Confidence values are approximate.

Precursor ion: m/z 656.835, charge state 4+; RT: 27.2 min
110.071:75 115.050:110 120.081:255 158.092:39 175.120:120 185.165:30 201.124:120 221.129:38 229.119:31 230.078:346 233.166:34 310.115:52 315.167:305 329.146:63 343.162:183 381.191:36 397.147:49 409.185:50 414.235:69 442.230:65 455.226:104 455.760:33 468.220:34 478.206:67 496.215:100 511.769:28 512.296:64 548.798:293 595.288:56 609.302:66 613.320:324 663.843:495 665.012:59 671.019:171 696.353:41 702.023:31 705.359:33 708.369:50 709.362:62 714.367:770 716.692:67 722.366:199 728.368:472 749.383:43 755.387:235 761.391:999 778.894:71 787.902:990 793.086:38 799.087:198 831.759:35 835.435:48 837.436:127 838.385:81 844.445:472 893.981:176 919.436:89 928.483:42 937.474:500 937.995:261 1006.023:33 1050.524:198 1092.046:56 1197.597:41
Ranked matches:
1) GGDIVGDHSVIFTTEGERLELSHR	near certain, 99%
Formula: C112H178N34O39 | Backbone bonds with an ion: 15 of 23 | Protein match: 4-hydroxy-tetrahydrodipicolinate reductase (dapB, Q6LYR5) | Location: 212-235 | Species: Methanococcus maripaludis | Precursor neutral mass: 2623.311 Da | Stretches of unproven order: H8-S9, G16-E20, L21-H23
Peak annotations: y20^3 at 761.391; y13^2 at 787.902; y12^2 at 714.367; y11^2 at 663.843; y19^3 at 728.368; y14^2 at 844.445; b3 at 230.078; y10^2 at 613.320; a4 at 315.167; y9^2 at 548.798; imm(F) at 120.081; b11 at 1050.524; y21^3 at 799.087; b4 at 343.162; y15^2 at 893.981; y17^3 at 671.019; y22^3 at 837.436; y1 at 175.120; internal LS at 201.124; b2 at 115.050; b10-H2O at 919.436; imm(H) at 110.071; y13-H2O^2 at 778.894; a5 at 414.235; b5 at 442.230; y4 at 512.296; y18^3 at 709.362; y19^2 at 1092.046; internal GDH at 310.115; internal VGDH at 409.185; internal GDHS at 397.147; y14-H2O^2 at 835.435; y16-H2O^2 at 928.483; b12 at 1197.597; y1-NH3 at 158.092; y12-H2O^2 at 705.359; y17^2 at 1006.023; internal DI at 229.119; y8-NH3^2 at 511.769

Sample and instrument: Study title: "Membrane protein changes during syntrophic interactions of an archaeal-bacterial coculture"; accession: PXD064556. Organisms in this study: Nitratidesulfovibrio vulgaris str. Hildenborough and Methanococcus maripaludis S2. Recorded for this sample: treatment: monoculture; material: whole cells; medium: CCMA medium, anaerobic, 37 °C; time: stationary phase. Digestion: trypsin. Mass spectrometer Orbitrap Exploris 480, fragmentation HCD.